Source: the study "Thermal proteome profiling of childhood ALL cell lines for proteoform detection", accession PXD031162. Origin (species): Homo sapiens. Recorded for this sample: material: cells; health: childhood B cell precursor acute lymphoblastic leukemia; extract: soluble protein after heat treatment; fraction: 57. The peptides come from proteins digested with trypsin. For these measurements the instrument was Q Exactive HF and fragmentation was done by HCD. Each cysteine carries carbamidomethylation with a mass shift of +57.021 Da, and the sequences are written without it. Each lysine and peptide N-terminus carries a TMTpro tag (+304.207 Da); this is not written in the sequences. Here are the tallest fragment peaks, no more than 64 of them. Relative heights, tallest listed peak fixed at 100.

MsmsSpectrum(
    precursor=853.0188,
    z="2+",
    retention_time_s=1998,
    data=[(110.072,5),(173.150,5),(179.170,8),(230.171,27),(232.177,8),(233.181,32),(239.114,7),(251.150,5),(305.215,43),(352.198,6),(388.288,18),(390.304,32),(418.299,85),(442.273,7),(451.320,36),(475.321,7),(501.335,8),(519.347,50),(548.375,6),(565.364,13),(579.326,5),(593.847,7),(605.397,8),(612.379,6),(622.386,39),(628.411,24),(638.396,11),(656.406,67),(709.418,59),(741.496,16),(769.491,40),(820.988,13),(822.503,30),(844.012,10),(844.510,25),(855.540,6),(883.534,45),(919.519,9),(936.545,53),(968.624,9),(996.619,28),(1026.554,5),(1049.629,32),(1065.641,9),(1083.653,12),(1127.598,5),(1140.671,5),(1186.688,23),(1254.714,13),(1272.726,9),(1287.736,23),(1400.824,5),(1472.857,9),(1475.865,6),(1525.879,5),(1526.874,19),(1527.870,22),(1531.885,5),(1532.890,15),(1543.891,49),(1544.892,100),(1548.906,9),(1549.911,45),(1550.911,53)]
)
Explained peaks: 451.320 y1 | 565.364 y2 | 622.386 y3 | 709.418 y4 | 822.503 y5 | 936.545 y6 | 1049.629 y7 | 1186.688 y8 | 593.847 y8++ | 1287.736 y9 | 418.299 b1 | 519.347 b2 | 656.406 b3 | 769.491 b4 | 883.534 b5 | 442.273 b5++ | 996.619 b6 | 1083.653 b7 | 1140.671 b8 | 1254.714 b9 | 919.519 y6-NH3 | 501.335 b2-H2O | 638.396 b3-H2O | 1065.641 b7-H2O | 390.304 a1 | 628.411 a3 | 741.496 a4 | 855.540 a5 | 968.624 a6 | 844.012 precursor-H2O++ | 844.510 precursor-NH3++ | 239.114 internal TH | 251.150 internal HL | 352.198 internal THL | 110.072 H immonium | 305.215 tag ion
Assignment: LTHLNLSGNK (confidence 99%)
PTMs: only the fixed ones
Monoisotopic mass: 1704.0179 Da
Share of listed intensity explained: 64%
Cleavages seen: 9 of 9
Specificity: one end was not made by the enzyme